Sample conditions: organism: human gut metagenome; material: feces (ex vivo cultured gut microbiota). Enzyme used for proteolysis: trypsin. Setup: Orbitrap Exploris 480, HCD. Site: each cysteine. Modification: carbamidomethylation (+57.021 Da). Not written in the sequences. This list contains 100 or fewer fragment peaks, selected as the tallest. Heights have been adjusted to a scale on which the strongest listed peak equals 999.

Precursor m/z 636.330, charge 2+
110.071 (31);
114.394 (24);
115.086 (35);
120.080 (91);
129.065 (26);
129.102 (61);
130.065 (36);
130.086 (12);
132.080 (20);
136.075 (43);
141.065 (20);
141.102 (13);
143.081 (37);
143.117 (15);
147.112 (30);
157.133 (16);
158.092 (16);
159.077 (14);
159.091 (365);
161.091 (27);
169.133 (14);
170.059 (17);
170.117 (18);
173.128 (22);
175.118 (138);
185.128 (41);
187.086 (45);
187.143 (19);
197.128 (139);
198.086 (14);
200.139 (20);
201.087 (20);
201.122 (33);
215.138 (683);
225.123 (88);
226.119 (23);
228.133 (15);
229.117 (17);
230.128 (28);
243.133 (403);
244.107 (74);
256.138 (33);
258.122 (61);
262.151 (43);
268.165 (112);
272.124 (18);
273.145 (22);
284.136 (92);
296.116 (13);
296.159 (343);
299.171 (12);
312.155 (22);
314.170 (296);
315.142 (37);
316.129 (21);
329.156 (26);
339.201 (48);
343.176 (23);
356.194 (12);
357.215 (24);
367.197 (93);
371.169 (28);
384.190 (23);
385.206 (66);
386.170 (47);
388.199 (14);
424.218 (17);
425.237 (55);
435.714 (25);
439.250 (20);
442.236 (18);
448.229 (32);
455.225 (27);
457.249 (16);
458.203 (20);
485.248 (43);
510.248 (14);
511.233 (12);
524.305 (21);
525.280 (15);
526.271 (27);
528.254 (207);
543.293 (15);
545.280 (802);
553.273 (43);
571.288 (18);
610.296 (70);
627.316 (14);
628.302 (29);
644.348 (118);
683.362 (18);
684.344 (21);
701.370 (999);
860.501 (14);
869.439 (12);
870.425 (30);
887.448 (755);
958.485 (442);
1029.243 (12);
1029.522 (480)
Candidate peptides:
  ELAAWGVPWSR (0.99)
Elemental formula: C60H86N16O15
Calculated mass: 1270.6459 Da
Bonds covered: 9 of 10
Measured neutral mass: 1270.645 Da
Residues whose order the peaks leave open: E1-L2
Assignments: internal AA-CO = 115.086, internal AA = 143.081, internal LA-CO = 157.133, y1-NH3 = 158.092, immonium W = 159.091, internal VP-CO = 169.133, y1 = 175.118, internal LA = 185.128, internal VP = 197.128, a2 = 215.138, b2-H2O = 225.123, internal AW-CO = 230.128, b2 = 243.133, internal WG = 244.107, internal AW = 258.122, y2 = 262.151, internal PW = 284.136, b3-H2O = 296.159, b3 = 314.170, internal AWG = 315.142, internal WGV = 343.176, b4-H2O = 367.197, internal PWS = 371.169, b4 = 385.206, y7-NH3 2+ = 435.714, y3 = 448.229, y4-NH3 = 528.254, a5 = 543.293, y4 = 545.280, b5-H2O = 553.273, b5 = 571.288, b6-H2O = 610.296, p-H2O 2+ = 627.316, b6 = 628.302, y5 = 644.348, y6-H2O = 683.362, y6-NH3 = 684.344, y6 = 701.370, y7-H2O = 869.439, y7-NH3 = 870.425, y7 = 887.448, y8 = 958.485, y9 = 1029.522